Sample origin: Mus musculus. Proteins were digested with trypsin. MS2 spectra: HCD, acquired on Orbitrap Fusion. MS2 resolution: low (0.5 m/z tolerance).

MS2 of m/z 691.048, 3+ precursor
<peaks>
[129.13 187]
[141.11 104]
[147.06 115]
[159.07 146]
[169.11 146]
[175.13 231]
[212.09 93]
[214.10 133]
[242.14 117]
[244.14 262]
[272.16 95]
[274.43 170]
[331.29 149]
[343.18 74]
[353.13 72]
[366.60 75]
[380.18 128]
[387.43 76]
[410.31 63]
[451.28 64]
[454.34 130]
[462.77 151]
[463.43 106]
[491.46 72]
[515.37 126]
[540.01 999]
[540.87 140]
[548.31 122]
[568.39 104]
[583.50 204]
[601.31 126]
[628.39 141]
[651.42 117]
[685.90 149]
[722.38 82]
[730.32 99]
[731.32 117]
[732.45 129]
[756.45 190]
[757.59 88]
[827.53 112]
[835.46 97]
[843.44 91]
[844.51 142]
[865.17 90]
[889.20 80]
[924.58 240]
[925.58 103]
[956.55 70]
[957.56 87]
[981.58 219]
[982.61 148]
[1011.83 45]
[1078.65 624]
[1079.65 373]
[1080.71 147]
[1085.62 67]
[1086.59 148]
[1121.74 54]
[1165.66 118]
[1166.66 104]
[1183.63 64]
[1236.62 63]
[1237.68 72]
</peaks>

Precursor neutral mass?
Evaluating 3 × (m/z − 1.00728) gives 2070.122 Da.

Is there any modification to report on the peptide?
No, none.

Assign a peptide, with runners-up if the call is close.
SSPAPNPALASPGPAQLQLVR
P(correct): 99%
Other possibilities: none in contention

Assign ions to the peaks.
540.01: y10²⁺ | 1078.65: y10 | 1079.65: y10 M+1 | 244.14: a3 | 924.58: y8 | 175.13: y1 or b2 | 981.58: y9 | 583.50: y11²⁺ | 756.45: y6 | 462.77: y8²⁺ | 982.61: y9 M+1 | 628.39: y5 | 515.37: y4 | 1165.66: y11 | 651.42: b7 | 147.06: a2 | 827.53: y7 | 1166.66: y11 M+1 | 925.58: y8 M+1 | 835.46: b9 | 272.16: b3 | 865.17: y17²⁺ | 757.59: y6 M+1 | 722.38: b8 | 387.43: y3 | 343.18: b4 | 491.46: y9²⁺ | 1236.62: y12

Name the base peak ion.
Peak m/z 540.01 -> y10²⁺: the last 10 residues (PGPAQLQLVR), charge 2+.

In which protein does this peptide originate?
KN motif and ankyrin repeat domain-containing protein 3 (Kank3, Q9Z1P7), residues 166 to 186.

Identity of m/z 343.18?
m/z 343.18 is assigned as b4, that is, the first 4 residues (SSPA), charge 1+.

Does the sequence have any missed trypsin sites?
No missed sites.